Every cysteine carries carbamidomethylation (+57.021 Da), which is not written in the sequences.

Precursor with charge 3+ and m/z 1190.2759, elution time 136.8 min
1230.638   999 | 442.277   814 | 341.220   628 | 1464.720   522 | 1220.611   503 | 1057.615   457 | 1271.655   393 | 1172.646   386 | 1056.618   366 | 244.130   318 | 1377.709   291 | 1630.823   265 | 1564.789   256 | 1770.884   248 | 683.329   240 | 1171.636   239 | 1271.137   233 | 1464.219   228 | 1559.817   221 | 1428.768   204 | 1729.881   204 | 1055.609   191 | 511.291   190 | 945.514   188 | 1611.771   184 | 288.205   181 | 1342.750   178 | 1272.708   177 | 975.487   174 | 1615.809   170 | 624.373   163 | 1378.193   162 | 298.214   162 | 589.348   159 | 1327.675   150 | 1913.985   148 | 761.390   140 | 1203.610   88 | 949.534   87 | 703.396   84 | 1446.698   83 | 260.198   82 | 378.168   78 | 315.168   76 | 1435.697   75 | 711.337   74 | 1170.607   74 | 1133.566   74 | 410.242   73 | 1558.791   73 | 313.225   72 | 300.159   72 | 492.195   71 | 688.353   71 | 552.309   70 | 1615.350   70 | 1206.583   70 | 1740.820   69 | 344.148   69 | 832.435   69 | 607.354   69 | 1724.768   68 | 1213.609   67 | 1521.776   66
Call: NLLTSLGDTLTPDQADAIVALQDNHGTIEYEKL
Certainty: strong, 90%
Calculated monoisotopic mass: 3567.7944 Da | Share of listed intensity explained: 37% | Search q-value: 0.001 | Protein's organism: Nematostella vectensis | Precursor neutral mass: 3567.806 Da | Cleavage: one end was not made by the enzyme | Order not fixed by the main ion series: N1-L3, S5-L6, P12-D16, A17-I18, A20-L21, Q22-D23, N24-E29, Y30-E31, K32-L33
Fragment assignments: 260.198 is y2 | 300.159 is internal-DAI | 313.225 is a3 | 341.220 is b3 | 442.277 is b4 | 511.291 is b5-18 | 552.309 is y4 | 624.373 is b6-18 | 1203.610 is y10 | 1220.611 is y22^2 | 1271.137 is y23^2 | 1327.675 is y24^2 | 1378.193 is y25^2 | 1435.697 is y26^2 | 1446.698 is y12 | 1464.219 is y27^2 | 1464.720 is y27^2 isotope | 1630.823 is y14 | 1729.881 is y15 | 1913.985 is y17

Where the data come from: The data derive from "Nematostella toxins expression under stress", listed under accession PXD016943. The sample comes from Nematostella vectensis. The sample: material: whole polyps (3 females pooled); strain: North Carolina population; treatment: control (20 °C, normal conditions). The digestion used trypsin. The spectra come from Q Exactive, and fragmentation was by HCD.